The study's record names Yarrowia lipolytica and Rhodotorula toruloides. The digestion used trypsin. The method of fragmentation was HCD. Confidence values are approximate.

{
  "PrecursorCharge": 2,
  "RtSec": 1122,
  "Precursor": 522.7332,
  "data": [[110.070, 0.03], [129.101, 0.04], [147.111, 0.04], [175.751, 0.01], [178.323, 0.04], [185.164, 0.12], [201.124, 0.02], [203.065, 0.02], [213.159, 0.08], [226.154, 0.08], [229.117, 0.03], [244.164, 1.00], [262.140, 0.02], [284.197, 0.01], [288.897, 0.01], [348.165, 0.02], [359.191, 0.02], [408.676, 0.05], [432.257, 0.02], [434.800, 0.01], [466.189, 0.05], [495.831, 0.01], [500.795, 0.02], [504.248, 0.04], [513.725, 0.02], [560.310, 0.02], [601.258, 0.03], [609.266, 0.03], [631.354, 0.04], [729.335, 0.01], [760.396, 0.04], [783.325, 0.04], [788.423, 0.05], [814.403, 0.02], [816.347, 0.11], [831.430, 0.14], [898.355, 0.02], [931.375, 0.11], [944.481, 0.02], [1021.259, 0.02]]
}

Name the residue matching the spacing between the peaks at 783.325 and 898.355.
Observed difference: 115.030. Matching residue: aspartate (D). Residue mass: 115.027.

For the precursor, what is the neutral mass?
Applying (m/z − 1.00728) × 2 yields 1043.452 Da.

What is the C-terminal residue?
That is lysine (K).

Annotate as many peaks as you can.
y_1 +K at 147.11, y_2 +D at 262.14, y_5 +SHD at 601.26, y_7 +SQ at 816.35, y_7++ at 408.68, y_8 +D at 931.38, y_8++ at 466.19, b_2 +ID at 229.12, b_7 at 783.33, b_8 +D at 898.36, y_1-H2O at 129.10, a_2 at 201.12, parent-H2O++ at 513.73, H immonium at 110.07

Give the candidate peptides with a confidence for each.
{"IDSQSHDDK": 0.98}

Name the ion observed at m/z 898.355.
At m/z 898.355 the ion is b_8, which denotes the first 8 residues (IDSQSHDD), charge 1+.